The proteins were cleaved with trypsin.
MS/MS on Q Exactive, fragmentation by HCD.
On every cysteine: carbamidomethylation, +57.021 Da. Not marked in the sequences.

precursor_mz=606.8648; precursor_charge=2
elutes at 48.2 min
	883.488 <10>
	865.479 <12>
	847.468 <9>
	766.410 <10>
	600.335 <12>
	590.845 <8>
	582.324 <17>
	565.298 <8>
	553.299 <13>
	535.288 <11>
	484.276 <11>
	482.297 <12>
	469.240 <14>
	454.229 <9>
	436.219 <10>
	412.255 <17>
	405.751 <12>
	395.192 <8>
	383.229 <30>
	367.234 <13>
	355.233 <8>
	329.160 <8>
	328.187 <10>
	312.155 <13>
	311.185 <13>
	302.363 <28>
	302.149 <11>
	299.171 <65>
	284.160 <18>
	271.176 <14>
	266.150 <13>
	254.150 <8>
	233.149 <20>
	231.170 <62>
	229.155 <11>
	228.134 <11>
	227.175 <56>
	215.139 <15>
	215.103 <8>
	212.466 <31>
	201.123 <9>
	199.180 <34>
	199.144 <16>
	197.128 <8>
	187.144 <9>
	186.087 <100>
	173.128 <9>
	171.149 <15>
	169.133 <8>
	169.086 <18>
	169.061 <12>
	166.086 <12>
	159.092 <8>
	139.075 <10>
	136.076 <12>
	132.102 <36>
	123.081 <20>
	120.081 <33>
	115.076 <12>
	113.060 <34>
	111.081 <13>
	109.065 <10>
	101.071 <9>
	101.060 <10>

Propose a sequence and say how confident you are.
1. ANILSTPSVVVL	99%

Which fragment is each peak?
132.10 = y1, 231.17 = y2, 186.09 = b2, 299.17 = b3, 412.26 = b4, 600.34 = b6, 883.49 = b9, 169.06 = b2-NH3, 582.32 = b6-H2O, 766.41 = b8-H2O, 865.48 = b9-H2O, 271.18 = a3, 266.15 = int. PSV-H2O, 284.16 = int. PSV, 383.23 = int. PSVV, 482.30 = int. PSVVV

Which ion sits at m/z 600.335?
m/z 600.335 is labelled b6, which refers to the first 6 residues (ANILST), charge 1+.

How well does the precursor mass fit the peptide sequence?
The m/z should be 606.8635 in theory, so the error is +2.1 ppm.

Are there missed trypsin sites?
Missed cleavages: none.

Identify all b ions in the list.
b2, b3, b4, b6 and b9.